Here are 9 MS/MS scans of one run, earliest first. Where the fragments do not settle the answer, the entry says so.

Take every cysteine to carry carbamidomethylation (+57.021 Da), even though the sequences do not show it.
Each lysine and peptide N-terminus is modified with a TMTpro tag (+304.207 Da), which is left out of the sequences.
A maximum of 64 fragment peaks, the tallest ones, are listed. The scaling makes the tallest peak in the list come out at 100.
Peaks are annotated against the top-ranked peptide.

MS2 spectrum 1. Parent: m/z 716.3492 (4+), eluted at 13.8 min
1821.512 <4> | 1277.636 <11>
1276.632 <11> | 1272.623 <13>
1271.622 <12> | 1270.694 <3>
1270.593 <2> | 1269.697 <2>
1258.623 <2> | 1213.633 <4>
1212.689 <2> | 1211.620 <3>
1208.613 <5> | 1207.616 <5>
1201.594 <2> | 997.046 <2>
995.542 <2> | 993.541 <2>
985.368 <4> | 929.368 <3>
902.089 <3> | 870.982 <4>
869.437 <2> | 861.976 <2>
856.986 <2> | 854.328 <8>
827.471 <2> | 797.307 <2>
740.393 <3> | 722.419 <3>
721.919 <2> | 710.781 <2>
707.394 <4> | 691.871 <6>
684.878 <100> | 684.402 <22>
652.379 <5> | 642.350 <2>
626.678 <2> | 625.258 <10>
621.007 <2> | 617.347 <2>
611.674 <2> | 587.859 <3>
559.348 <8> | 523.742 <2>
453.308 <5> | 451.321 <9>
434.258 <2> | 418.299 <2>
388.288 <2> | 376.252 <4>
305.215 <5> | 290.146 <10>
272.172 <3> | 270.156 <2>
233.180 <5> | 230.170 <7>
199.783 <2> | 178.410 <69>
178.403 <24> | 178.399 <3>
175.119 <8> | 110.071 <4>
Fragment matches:
ion	m/z
y_1+	175.119
y_2+	290.146
y_5+	625.258
y_7+	797.307
y_8+	854.328
y_9+	985.368
y_14++	710.781
b_1+	376.252
b_3++	453.308
b_5++	559.348
b_6++	587.859
b_10++	721.919
b_13++	827.471
b_14++	870.982
b_15+++	626.678
b_9-H2O++	684.402
b_14-H2O++	861.976
H immonium	110.071
whole tag	305.215
b_10++ isotope	722.419
Rank 1: APKPDGPGGGPGGSHMGGN[Deamidated]YGDDR
Reliability: strong, 95%
Elemental formula: C108[13C]14H186N32[15N]4O41S | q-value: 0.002 | Protein's organism: Homo sapiens

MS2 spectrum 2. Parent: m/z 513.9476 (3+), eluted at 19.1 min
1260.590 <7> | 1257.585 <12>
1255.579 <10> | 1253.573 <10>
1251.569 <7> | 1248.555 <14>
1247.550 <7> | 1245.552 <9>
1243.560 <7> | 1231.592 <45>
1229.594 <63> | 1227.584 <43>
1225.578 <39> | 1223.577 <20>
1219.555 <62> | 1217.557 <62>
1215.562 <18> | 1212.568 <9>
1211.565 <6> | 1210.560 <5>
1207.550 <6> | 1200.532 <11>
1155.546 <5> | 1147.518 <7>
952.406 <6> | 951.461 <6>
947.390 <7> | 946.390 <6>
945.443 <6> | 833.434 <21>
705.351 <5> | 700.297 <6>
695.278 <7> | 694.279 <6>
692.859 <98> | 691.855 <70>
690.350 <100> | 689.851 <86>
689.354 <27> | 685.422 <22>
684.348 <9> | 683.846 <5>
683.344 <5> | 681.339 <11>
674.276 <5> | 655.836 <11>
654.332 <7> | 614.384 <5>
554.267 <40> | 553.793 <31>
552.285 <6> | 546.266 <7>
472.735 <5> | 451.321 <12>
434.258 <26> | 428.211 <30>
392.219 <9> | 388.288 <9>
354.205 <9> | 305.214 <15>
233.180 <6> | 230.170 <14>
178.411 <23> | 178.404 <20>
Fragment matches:
ion	m/z
y_1+	451.321
y_2+	614.384
y_3+	685.422
y_7++	553.793
b_1+	434.258
whole tag	305.214
Rank 1: ELGNDAYK and a sodium ion in place of a proton (+21.982 Da), position not fixed by the fragments
Reliability: weak, 40%

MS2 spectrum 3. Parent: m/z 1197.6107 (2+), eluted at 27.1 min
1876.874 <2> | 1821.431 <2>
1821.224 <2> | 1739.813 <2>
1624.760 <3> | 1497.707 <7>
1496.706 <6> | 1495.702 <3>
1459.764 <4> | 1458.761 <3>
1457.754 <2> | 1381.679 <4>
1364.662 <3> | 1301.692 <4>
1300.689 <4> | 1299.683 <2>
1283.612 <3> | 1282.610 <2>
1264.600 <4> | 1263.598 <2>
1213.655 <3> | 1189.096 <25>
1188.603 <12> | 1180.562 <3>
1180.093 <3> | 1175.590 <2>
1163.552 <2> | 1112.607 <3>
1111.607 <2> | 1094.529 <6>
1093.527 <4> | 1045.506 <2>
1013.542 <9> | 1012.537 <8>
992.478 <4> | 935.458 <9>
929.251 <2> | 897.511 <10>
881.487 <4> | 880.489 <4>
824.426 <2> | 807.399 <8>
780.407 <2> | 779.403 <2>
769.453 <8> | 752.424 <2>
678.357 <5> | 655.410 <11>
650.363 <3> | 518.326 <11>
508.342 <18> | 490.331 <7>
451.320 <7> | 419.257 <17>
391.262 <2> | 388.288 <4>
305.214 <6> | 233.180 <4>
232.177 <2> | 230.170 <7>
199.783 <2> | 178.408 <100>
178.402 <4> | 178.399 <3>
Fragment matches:
ion	m/z
y_1+	451.320
y_2+	508.342
y_3+	655.410
y_4+	769.453
y_5+	897.511
y_6+	1012.537
y_7+	1111.607
y_9+	1299.683
y_11+	1457.754
b_1+	419.257
b_2+	518.326
b_3+	678.357
b_4+	807.399
b_5+	935.458
b_6+	992.478
b_7+	1093.527
b_8+	1180.562
b_11+	1495.702
y_4-NH3+	752.424
y_5-NH3+	880.489
b_9-H2O+	1263.598
a_1+	391.262
a_2+	490.331
a_3+	650.363
a_4+	779.403
whole tag	305.214
a_4+ isotope	780.407
y_5-NH3+ isotope	881.487
y_6+ isotope	1013.542
b_7+ isotope	1094.529
y_7+ isotope	1112.607
b_9-H2O+ isotope	1264.600
y_9+ isotope	1300.689
y_9+ 2nd isotope	1301.692
y_11+ isotope	1458.761
y_11+ 2nd isotope	1459.764
b_11+ isotope	1496.706
b_11+ 2nd isotope	1497.707
Rank 1: NVCEQGTSTVDQNFGK at M+2
Reliability: very strong, 99%
Elemental formula: C88[13C]14H164N24[15N]4O35S | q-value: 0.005 | Protein's organism: Homo sapiens

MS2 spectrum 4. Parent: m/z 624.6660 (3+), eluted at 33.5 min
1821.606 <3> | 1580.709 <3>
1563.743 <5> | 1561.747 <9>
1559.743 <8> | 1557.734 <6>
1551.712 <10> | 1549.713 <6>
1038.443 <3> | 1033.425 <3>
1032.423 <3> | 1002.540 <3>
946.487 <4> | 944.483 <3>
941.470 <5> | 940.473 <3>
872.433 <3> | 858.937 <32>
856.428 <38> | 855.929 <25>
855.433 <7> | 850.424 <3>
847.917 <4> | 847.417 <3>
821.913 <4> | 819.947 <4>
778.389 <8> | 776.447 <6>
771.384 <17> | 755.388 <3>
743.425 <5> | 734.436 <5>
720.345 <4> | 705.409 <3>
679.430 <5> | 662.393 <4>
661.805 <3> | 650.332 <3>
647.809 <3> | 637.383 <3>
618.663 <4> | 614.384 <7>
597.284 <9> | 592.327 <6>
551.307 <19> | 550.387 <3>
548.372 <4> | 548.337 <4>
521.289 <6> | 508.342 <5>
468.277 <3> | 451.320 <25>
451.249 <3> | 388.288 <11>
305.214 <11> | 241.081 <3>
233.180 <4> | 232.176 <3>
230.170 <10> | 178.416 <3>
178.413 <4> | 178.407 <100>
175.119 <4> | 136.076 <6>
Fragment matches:
ion	m/z
y_1+	451.320
y_2+	550.387
y_3+	679.430
y_6+	1002.540
y_7++	551.307
b_1+	468.277
b_4+	771.384
prec-H2O+++	618.663
Y immonium	136.076
whole tag	305.214
Rank 1: YSTDVSVDEVK + a sodium ion in place of a proton (+21.982 Da) (site open)
Reliability: strong, 90%

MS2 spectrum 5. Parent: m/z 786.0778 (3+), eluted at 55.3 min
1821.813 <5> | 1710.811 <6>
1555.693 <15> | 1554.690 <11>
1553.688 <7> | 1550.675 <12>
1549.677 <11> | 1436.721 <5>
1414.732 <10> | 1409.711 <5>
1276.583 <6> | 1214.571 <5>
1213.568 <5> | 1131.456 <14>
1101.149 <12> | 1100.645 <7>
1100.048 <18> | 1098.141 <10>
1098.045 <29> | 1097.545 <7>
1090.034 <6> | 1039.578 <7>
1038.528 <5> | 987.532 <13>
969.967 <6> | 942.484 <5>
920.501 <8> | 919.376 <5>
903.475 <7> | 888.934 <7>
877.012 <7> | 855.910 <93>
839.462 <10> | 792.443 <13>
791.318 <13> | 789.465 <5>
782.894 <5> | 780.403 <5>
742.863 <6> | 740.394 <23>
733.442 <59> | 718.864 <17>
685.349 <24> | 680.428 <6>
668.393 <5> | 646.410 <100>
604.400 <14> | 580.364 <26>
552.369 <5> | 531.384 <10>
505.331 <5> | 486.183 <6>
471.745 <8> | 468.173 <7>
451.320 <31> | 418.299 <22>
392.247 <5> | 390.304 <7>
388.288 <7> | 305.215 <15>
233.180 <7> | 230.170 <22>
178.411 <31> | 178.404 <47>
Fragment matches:
ion	m/z
y_1+	451.320
y_2+	580.364
y_4+	792.443
y_5+	920.501
y_9++	685.349
y_10++	742.863
y_12+	1710.811
y_12++	855.910
y_14++	969.967
b_1+	418.299
b_2+	531.384
b_3+	646.410
b_6+	987.532
b_10+	1436.721
y_5-NH3+	903.475
a_1+	390.304
prec-NH3+++	780.403
whole tag	305.215
Rank 1: LLDPEDVNVDQPDEK plus a sodium ion in place of a proton (+21.982 Da), site not determined
Reliability: strong, 90%
Protein's organism: Homo sapiens

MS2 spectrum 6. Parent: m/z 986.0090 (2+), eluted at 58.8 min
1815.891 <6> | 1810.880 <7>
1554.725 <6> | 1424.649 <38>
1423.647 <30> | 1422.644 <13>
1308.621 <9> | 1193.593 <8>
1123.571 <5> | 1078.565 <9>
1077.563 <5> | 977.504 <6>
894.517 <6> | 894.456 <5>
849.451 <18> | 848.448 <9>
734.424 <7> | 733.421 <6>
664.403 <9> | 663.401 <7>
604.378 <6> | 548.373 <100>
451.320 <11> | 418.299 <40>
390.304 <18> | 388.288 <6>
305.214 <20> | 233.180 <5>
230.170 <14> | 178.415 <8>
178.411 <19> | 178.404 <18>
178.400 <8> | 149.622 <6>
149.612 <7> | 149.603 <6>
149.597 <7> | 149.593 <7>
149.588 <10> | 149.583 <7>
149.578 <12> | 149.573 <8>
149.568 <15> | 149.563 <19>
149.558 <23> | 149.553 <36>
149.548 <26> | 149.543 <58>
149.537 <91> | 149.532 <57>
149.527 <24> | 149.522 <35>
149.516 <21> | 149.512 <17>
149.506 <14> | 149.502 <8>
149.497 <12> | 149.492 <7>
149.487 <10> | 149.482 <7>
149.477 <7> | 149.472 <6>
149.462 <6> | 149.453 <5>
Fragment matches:
ion	m/z
y_1+	451.320
y_2+	548.373
y_3+	663.401
b_1+	418.299
b_2+	604.378
b_3+	733.421
b_4+	848.448
a_1+	390.304
whole tag	305.214
y_3+ isotope	664.403
b_3+ isotope	734.424
b_4+ isotope	849.451
Rank 1: IWEDLDDDDPK at M+2
Reliability: very strong, 99%
Elemental formula: C75[13C]14H135N15[15N]4O30 | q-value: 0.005 | Protein's organism: Homo sapiens

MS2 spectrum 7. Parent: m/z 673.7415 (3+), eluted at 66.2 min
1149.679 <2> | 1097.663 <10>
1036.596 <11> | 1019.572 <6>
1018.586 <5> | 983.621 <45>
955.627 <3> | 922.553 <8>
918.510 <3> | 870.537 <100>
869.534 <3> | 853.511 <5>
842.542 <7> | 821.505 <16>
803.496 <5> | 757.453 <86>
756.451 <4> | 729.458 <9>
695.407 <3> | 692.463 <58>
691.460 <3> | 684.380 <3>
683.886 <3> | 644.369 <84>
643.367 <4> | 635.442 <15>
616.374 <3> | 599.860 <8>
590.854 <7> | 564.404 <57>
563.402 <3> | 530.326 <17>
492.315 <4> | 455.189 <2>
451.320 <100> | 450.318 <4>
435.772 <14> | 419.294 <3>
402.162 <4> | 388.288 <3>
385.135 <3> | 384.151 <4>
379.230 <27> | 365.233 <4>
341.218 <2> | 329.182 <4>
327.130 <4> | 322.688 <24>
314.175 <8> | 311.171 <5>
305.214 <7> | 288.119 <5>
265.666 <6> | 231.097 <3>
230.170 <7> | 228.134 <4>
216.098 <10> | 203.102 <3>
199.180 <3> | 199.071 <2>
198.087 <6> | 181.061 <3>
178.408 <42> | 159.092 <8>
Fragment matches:
ion	m/z
y_1+	451.320
y_2+	564.404
y_3+	635.442
y_4+	692.463
y_5+	821.505
y_6+	922.553
y_7+	1036.596
y_8+	1149.679
b_2+	530.326
b_3+	644.369
b_4+	757.453
b_5+	870.537
b_6+	983.621
b_7+	1097.663
y_5-H2O+	803.496
y_7-H2O+	1018.586
y_7-NH3+	1019.572
b_5-NH3+	853.511
a_3+	616.374
a_4+	729.458
a_5+	842.542
a_6+	955.627
internal-NT-H2O	198.087
internal-TE-CO	203.102
internal-NT	216.098
internal-NL	228.134
internal-TE	231.097
internal-TEG	288.119
internal-INT-H2O	311.171
internal-INT	329.182
internal-NLL	341.218
internal-NTEG	402.162
whole tag	305.214
Rank 1: PQNLLINTEGAIK
Reliability: very strong, 99%
Elemental formula: C78[13C]14H157N19[15N]4O26 | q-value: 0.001 | Protein's organism: Homo sapiens

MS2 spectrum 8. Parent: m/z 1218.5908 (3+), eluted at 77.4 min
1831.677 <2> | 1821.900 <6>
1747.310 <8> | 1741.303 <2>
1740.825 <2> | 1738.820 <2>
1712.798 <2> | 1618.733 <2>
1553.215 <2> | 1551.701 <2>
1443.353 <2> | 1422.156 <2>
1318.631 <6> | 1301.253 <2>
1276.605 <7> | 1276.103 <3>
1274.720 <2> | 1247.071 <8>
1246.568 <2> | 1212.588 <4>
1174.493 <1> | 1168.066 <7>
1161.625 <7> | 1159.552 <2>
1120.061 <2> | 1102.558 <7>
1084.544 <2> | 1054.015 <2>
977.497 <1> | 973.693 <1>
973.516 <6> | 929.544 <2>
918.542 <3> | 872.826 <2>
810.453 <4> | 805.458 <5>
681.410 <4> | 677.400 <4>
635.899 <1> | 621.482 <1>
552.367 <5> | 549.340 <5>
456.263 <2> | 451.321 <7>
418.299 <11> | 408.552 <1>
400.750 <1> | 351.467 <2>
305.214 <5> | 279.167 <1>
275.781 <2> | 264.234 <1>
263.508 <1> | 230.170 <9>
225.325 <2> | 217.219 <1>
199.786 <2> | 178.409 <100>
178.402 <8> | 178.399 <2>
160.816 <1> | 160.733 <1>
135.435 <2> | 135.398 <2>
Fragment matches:
ion	m/z
y_1+	451.321
y_2+	552.367
y_3+	681.410
y_4+	810.453
y_5+	973.516
y_6+	1102.558
y_8+	1318.631
y_17++	1246.568
b_1+	418.299
b_2+	549.340
b_3+	677.400
b_4+	805.458
b_5+	918.542
b_7+	1161.625
b_8+	1274.720
b_14++	1054.015
b_16++	1168.066
b_18++	1276.103
b_20++	1422.156
y_6-H2O+	1084.544
b_16-NH3++	1159.552
prec-NH3+++	1212.588
whole tag	305.214
y_17++ isotope	1247.071
b_18++ isotope	1276.605
Rank 1: LMQQLQDLEECREELDTDEYEETK at M+1
Reliability: very strong, 99%
Elemental formula: C141[13C]14H248N34[15N]4O58S2 | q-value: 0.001 | Protein's organism: Homo sapiens

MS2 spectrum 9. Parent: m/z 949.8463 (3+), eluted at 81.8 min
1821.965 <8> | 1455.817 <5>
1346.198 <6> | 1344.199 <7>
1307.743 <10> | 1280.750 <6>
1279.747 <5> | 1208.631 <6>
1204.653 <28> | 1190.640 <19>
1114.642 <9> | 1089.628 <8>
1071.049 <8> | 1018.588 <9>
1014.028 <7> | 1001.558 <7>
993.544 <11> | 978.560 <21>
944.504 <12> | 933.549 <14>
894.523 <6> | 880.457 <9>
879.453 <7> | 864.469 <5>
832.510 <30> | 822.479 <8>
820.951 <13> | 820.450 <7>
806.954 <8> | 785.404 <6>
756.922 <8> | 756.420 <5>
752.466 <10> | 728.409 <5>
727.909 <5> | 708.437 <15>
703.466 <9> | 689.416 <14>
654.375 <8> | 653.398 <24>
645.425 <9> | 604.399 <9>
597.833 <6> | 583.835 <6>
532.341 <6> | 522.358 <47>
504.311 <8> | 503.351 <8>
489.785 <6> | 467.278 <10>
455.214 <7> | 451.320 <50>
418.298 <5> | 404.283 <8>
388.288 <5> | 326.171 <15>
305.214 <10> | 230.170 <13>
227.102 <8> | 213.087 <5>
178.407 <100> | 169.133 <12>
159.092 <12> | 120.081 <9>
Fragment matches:
ion	m/z
y_1+	451.320
y_2+	522.358
y_3+	708.437
y_4+	822.479
y_6+	993.544
y_9+	1208.631
b_1+	418.298
b_5+	933.549
b_5++	467.278
b_7++	597.833
b_8+	1307.743
b_8++	654.375
b_9++	727.909
b_10++	756.420
b_11++	820.450
a_8+	1279.747
F immonium	120.081
W immonium	159.092
whole tag	305.214
b_9++ isotope	728.409
b_10++ isotope	756.922
b_11++ isotope	820.951
a_8+ isotope	1280.750
Rank 1: LFRPDNFIFGQSGAGNNWAK
Reliability: very strong, 99%
Elemental formula: C119[13C]14H197N31[15N]4O34 | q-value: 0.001 | Protein's organism: Homo sapiens | Cleavage: one end was not made by the enzyme

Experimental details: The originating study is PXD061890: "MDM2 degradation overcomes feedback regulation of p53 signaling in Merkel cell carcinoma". Species sampled: Homo sapiens. Digest: trypsin. The spectra come from Orbitrap Fusion Lumos, and fragmentation was by HCD.